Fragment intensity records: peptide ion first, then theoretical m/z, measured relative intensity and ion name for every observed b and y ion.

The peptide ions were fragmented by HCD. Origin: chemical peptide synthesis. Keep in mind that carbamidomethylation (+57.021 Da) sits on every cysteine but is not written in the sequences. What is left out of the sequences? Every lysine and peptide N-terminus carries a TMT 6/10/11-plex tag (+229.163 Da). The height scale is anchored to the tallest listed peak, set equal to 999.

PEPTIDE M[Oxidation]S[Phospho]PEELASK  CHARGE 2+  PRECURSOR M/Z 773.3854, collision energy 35
376.2757: 300 y1+
377.2056: 160 b1+
463.3078: 370 y2+
534.3448: 330 y3+
544.2040: 90 b2+
647.4290: 310 y4+
770.2993: 20 b4+
776.4716: 190 y5+
899.3419: 10 b5+
905.5141: 50 y6+
1002.5669: 999 y7+
1012.4260: 20 b6+
1169.5653: 20 y8+

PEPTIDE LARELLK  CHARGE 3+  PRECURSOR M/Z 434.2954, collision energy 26
245.1835: 90 y2++
285.6999: 240 b3++
301.7256: 20 y3++
343.2543: 50 b1+
350.2212: 210 b4++
376.2757: 989 y1+
406.7632: 90 b5++
414.2914: 60 b2+
463.3052: 100 b6++
479.8160: 70 y6++
489.3598: 999 y2+
602.4438: 290 y3+
731.4865: 160 y4+

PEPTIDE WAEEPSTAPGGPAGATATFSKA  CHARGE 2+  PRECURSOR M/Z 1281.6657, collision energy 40
416.2495: 649 b1+
447.3128: 180 y2+
487.2866: 539 b2+
534.3448: 290 y3+
616.3292: 929 b3+
681.4133: 240 y4+
731.3986: 30 y14++
745.3718: 999 b4+
782.4610: 300 y5+
842.4246: 120 b5+
853.4981: 190 y6+
929.4566: 190 b6+
954.5458: 200 y7+
1025.5829: 90 y8+
1030.5043: 260 b7+
1082.6044: 180 y9+
1101.5414: 210 b8+
1153.6415: 50 y10+
1250.6942: 120 y11+
1255.6156: 20 b10+
1307.7157: 100 y12+
1312.6371: 40 b11+
1364.7372: 70 y13+
1461.7899: 250 y14+
1532.8270: 30 y15+

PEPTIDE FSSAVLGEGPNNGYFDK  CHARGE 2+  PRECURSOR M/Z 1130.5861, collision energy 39
376.2757: 999 y1+
377.2386: 250 b1+
464.2707: 250 b2+
491.3027: 250 y2+
551.3027: 390 b3+
622.3398: 929 b4+
638.3711: 290 y3+
721.4082: 869 b5+
801.4344: 140 y4+
834.4922: 370 b6+
858.4559: 270 y5+
891.5137: 210 b7+
1020.5563: 270 b8+
1077.5778: 140 b9+
1183.5945: 120 y8+
1240.6160: 170 y9+
1426.6801: 160 y11+
1539.7640: 110 y12+

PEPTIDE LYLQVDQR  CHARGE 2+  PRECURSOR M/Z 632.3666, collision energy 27
175.1190: 50 y1+
303.1775: 999 y2+
343.2543: 80 b1+
506.3176: 40 b2+
619.4017: 40 b3+
645.3315: 20 y5+
747.4603: 50 b4+
758.4155: 10 y6+
846.5287: 30 b5+
921.4789: 40 y7+
961.5556: 440 b6+

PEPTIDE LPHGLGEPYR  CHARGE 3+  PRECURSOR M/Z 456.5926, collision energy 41
175.1190: 200 y1+
289.1866: 350 b3++
317.6974: 180 b4++
338.1823: 30 y2+
343.2543: 999 b1+
374.2394: 20 b5++
402.7501: 40 b6++
435.2350: 280 y3+
440.3070: 340 b2+
464.7354: 20 y8++
564.2776: 10 y4+
577.3660: 30 b3+
621.2991: 190 y5+
634.3874: 20 b4+
734.3832: 50 y6+
791.4046: 180 y7+
928.4636: 10 y8+

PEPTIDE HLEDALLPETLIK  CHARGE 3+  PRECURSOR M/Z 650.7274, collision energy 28
362.6950: 110 b4++
367.2291: 10 b1+
376.2757: 480 y1+
398.2136: 759 b5++
454.7556: 490 b6++
465.2971: 919 y6++
480.3132: 30 b2+
489.3598: 819 y2+
511.2976: 140 b7++
521.8391: 90 y7++
559.8240: 20 b8++
602.4438: 210 y3+
609.3558: 30 b3+
624.3453: 30 b9++
674.8691: 60 b10++
703.4915: 300 y4+
724.3827: 70 b4+
795.4199: 330 b5+
832.5341: 90 y5+
908.5039: 639 b6+
929.5869: 799 y6+
1021.5880: 999 b7+
1042.6710: 10 y7+
1247.6833: 10 b9+

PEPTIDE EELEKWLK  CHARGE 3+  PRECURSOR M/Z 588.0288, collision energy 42
359.2128: 450 b1+
376.2757: 999 y1+
488.2554: 679 b2+
489.3598: 90 y2+
516.8521: 410 y4++
581.3734: 230 y5++
601.3395: 320 b3+
637.9155: 200 y6++
675.4391: 30 y3+
693.9053: 170 b7++
702.4368: 240 y7++
730.3821: 709 b4+
1032.6970: 80 y4+

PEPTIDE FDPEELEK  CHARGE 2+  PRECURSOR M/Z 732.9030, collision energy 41
376.2757: 300 y1+
377.2386: 240 b1+
492.2656: 999 b2+
505.3183: 180 y2+
589.3184: 20 b3+
618.4024: 140 y3+
718.3609: 90 b4+
747.4450: 100 y4+
847.4035: 150 b5+
876.4876: 40 y5+
960.4876: 40 b6+
973.5403: 330 y6+
1088.5673: 20 y7+
1089.5302: 40 b7+

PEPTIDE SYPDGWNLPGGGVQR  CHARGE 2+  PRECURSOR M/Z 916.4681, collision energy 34
175.1190: 340 y1+
303.1775: 60 y2+
317.2022: 889 b1+
402.2459: 20 y3+
459.2674: 40 y4+
480.2656: 999 b2+
516.2889: 50 y5+
573.3104: 50 y6+
577.3184: 20 b3+
670.3631: 729 y7+
676.8389: 30 y13++
692.3453: 999 b4+
749.3668: 130 b5+
758.3706: 30 y14++
783.4471: 150 y8+
897.4901: 200 y9+
935.4460: 110 b6+
1049.4890: 310 b7+
1083.5695: 40 y10+
1140.5908: 929 y11+
1162.5730: 320 b8+
1255.6178: 70 y12+
1352.6705: 500 y13+
1430.6902: 20 b12+
1515.7339: 80 y14+
1657.8171: 40 b14+

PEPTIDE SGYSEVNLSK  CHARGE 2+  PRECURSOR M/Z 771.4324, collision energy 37
317.2022: 380 b1+
374.2237: 380 b2+
376.2757: 609 y1+
463.3078: 709 y2+
537.2870: 430 b3+
576.3918: 340 y3+
624.3190: 340 b4+
690.4348: 529 y4+
753.3616: 999 b5+
789.5032: 300 y5+
852.4301: 450 b6+
918.5458: 110 y6+
966.4730: 649 b7+
1005.5778: 210 y7+
1079.5570: 230 b8+
1166.5891: 110 b9+
1168.6411: 80 y8+
1225.6626: 110 y9+

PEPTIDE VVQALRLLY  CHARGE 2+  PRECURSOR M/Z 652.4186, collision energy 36
182.0812: 90 y1+
295.1652: 130 y2+
329.2386: 709 b1+
428.3070: 320 b2+
448.7976: 999 b6++
505.3396: 280 b7++
556.3656: 340 b3+
561.8817: 400 b8++
564.3504: 60 y4+
627.4027: 559 b4+
677.4344: 50 y5+
740.4868: 150 b5+
748.4716: 90 y6+
876.5302: 160 y7+
975.5986: 470 y8+